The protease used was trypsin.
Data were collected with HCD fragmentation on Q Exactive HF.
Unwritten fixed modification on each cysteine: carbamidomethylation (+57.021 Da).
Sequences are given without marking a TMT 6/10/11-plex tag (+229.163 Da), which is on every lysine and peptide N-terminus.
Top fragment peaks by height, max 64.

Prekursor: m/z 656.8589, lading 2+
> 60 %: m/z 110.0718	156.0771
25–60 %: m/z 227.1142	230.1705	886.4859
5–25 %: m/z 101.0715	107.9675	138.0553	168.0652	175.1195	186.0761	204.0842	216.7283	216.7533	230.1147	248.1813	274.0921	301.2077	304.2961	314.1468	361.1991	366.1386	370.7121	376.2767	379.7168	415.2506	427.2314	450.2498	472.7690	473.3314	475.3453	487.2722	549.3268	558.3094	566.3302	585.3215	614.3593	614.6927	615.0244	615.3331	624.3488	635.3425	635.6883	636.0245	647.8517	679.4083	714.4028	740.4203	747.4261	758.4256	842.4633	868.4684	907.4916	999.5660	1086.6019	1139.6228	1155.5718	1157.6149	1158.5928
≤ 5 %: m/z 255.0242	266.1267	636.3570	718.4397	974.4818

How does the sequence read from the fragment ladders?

The 2+ precursor ion, m/z 656.8589, has neutral mass 1311.703 Da.

y ladder (C-terminus first), start = water + proton (19.018):
y1 156.0771: +137.0593 = H
y2 227.1142: +71.0371 = A
y3 314.1468: +87.0326 = S
y4 427.2314: +113.0846 = L/I
How far from the last y ion to MH+? 885.48 = a gap that this step does not resolve

b ions: N-terminus first, starting mass one proton (1.007):
b1 301.2077: +300.2004 = A with the terminal +229.16
b ion 487.2722: +186.0645 = a gap that may be W, or A + D, or E + G (this step gives no order)
b ion 558.3094: +71.0372 = A
b ion 758.4256: +200.1162 = a gap that may be L/I + S, or T + V (this step gives no order)
b ion 886.4859: +128.0603 = Q
b ion 999.5660: +113.0801 = L/I
b ion 1086.6019: +87.0359 = S
From the last b ion to the whole peptide (MH+ - H2O): 208.10 = a gap that may be A + H (this step gives no order)

That gives A[gap 186.0645]A[gap 200.1162]QLSAH; these steps do not settle the rest. Read L as L or I.

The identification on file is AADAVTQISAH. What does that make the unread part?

AD accounts for the 186.0645 gap (calc. 186.064).
VT accounts for the 200.1162 gap (calc. 200.116).
The peptide's calculated mass is 1311.699 Da.

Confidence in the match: almost certain, 99%
Assignments:
| m/z | ion |
|---|---|
| 156.0771 | y1 |
| 227.1142 | y2 |
| 314.1468 | y3 |
| 427.2314 | y4 |
| 301.2077 | b1 |
| 487.2722 | b3 |
| 558.3094 | b4 |
| 758.4256 | b6 |
| 886.4859 | b7 |
| 999.5660 | b8 |
| 1086.6019 | b9 |
| 740.4203 | b6-H2O |
| 868.4684 | b7-H2O |
| 1139.6228 | b10-H2O |
| 647.8517 | prec-H2O++ |
| 230.1147 | TQ internal |
| 101.0715 | imm(Q) |
| 110.0718 | imm(H) |
| 230.1705 | cleaved tag |